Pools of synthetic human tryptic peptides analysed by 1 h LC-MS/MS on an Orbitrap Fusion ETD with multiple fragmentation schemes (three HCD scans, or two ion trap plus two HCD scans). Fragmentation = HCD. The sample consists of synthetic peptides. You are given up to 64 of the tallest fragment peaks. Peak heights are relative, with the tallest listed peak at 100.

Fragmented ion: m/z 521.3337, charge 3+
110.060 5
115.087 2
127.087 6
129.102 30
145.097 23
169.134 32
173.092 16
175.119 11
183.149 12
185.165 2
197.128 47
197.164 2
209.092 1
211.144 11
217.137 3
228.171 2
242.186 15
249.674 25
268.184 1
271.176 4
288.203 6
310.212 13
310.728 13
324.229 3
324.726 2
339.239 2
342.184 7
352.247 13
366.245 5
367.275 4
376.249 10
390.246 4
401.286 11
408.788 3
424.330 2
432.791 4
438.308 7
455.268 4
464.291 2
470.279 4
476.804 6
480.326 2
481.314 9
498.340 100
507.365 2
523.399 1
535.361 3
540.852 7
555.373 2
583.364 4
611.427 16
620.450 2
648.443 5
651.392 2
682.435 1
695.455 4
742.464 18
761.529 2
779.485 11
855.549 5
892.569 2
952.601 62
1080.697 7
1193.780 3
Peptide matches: {"ATPVIKPIMLPLLR": "confident, 99%"}
Molecular formula: C74H132N18O16S
Precursor mass error: +0.2 ppm
Explained intensity: 78%
Backbone bonds with an ion: 11 of 13
Residues the ladder does not order: A1-T2, P3-V4
Fragment matches: a2 (145.10); int PV-CO (169.13); b2 (173.09); y1 (175.12); int PI-CO (183.15); int PV (197.13); int PI (211.14); int IK (242.19); y4++ (249.67); y2-NH3 (271.18); y2 (288.20); int PVI (310.21); int LPL (324.23); int IKP (339.24); int PIM (342.18); y3 (401.29); int PVIK (438.31); int PIML (455.27); b5-H2O (464.29); int KPIM (470.28); y8++ (476.80); y4-H2O (480.33); y4-NH3 (481.31); y4 (498.34); int PVIKP (535.36); y9++ (540.85); y5 (611.43); int PVIKPI (648.44); y12++ (695.46); y6 (742.46); y7 (855.55); y8 (952.60); y9 (1080.70); y10 (1193.78)